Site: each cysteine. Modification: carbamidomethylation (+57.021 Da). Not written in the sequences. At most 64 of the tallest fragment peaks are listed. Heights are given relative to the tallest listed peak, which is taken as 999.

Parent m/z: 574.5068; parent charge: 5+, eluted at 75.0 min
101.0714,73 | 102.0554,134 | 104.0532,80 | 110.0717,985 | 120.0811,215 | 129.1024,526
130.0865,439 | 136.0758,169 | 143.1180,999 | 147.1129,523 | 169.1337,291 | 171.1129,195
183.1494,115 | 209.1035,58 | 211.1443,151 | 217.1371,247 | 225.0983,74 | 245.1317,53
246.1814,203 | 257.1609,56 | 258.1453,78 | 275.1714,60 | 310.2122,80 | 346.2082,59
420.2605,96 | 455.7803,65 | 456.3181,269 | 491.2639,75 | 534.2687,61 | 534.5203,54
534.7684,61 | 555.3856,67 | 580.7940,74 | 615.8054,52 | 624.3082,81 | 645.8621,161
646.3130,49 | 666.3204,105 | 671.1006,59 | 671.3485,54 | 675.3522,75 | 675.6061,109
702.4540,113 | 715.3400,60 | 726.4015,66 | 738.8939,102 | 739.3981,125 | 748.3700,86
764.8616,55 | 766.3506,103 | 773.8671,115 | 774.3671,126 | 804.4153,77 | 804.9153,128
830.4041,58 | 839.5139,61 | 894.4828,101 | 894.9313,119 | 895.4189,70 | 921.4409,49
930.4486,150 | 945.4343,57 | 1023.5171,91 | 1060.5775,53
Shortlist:
#1 AVESLRAISHEHSPSDLEAHFVPLVK | 90%
Calculated monoisotopic mass: 2867.4930 Da | Intensity explained: 58% | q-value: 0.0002 | Protein's organism: Mus musculus | Neutral mass: 2867.498 Da | Residues the ladder does not order: A1-V2, E3-S13, P14-E18, P23-L24
Peak annotations: 143.1180 a2, 110.0717 imm(H), 129.1024 y1-H2O, 147.1129 y1, 130.0865 y1-NH3, 456.3181 y4, 120.0811 imm(F), 246.1814 y2, 171.1129 b2, 211.1443 internal-PL, 102.0554 imm(E), 183.1494 internal-PL-CO, 702.4540 y6, 420.2605 y7(2+), 310.2122 internal-VPL, 225.0983 internal-SH, 555.3856 y5, 726.4015 y13(2+), 455.7803 y8(2+), 839.5139 y7, 209.1035 internal-AH

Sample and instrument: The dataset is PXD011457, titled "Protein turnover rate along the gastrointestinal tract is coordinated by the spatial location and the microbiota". Taxon: Mus musculus. Sample conditions: fraction: SAX fraction pH 3. Proteins were proteolysed with trypsin. Method used for fragmentation: HCD.